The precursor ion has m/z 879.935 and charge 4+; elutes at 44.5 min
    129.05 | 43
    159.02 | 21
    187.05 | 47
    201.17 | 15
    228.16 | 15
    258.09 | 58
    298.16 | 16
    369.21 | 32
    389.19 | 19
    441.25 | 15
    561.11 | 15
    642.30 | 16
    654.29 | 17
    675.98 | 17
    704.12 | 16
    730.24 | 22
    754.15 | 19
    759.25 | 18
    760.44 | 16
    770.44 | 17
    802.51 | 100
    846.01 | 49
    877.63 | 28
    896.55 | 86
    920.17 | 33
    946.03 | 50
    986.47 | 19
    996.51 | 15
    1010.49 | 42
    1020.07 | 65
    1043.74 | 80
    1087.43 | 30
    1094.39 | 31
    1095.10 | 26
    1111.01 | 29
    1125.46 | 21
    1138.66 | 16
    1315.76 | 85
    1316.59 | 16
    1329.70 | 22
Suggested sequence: GEAMATVVKPEESPAEVTSPVGPEKDPGSAAEPPR
Confidence: 99%
Modified residues: none; Molecular formula: C150H242N40O55S; Share of listed intensity explained: 82%; Bond coverage: 17 of 34; Protein: SR-related and CTD-associated factor 4 (Scaf4, Q7TSH6); Protein positions: 1149-1183; Residues the ladder does not order: G1-E2, P10-S13, P14-A15, S19-P20, V21-G22, P23-K25, P27-E32, P33-R35
Fragment matches:
    129.05 | 43 (n/a)
    159.02 | 21 (a2)
    187.05 | 47 (b2)
    201.17 | 15 (n/a)
    228.16 | 15 (n/a)
    258.09 | 58 (b3)
    298.16 | 16 (n/a)
    369.21 | 32 (y3)
    389.19 | 19 (b4)
    441.25 | 15 (y9^2)
    561.11 | 15 (b6)
    642.30 | 16 (b7-H2O)
    654.29 | 17 (n/a)
    675.98 | 17 (y13^2)
    704.12 | 16 (n/a)
    730.24 | 22 (y22^3)
    754.15 | 19 (y15^2)
    759.25 | 18 (b8 or y23^3)
    760.44 | 16 (n/a)
    770.44 | 17 (n/a)
    802.51 | 100 (y16^2 or y24^3)
    846.01 | 49 (y17^2)
    877.63 | 28 (y26^3)
    896.55 | 86 (y18^2)
    920.17 | 33 (y27^3)
    946.03 | 50 (y19^2)
    986.47 | 19 (y29^3)
    996.51 | 15 (y10)
    1010.49 | 42 (y20^2)
    1020.07 | 65 (y30^3)
    1043.74 | 80 (y31^3)
    1087.43 | 30 (y32^3)
    1094.39 | 31 (y22^2)
    1095.10 | 26 (n/a)
    1111.01 | 29 (y33^3)
    1125.46 | 21 (n/a)
    1138.66 | 16 (n/a)
    1315.76 | 85 (y26^2)
    1316.59 | 16 (n/a)
    1329.70 | 22 (b13)

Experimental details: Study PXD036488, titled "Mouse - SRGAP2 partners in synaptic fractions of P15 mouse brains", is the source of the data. The sample was obtained from Mus musculus. The sample: strain: Swiss; material: brain synaptic membrane fraction; time: postnatal day 15; extract: co-immunoprecipitation, on-bead tryptic digest. enzyme=trypsin. For these measurements the instrument was Orbitrap Fusion and fragmentation was done by HCD. The fragment scans are low resolution (about ±0.5 m/z).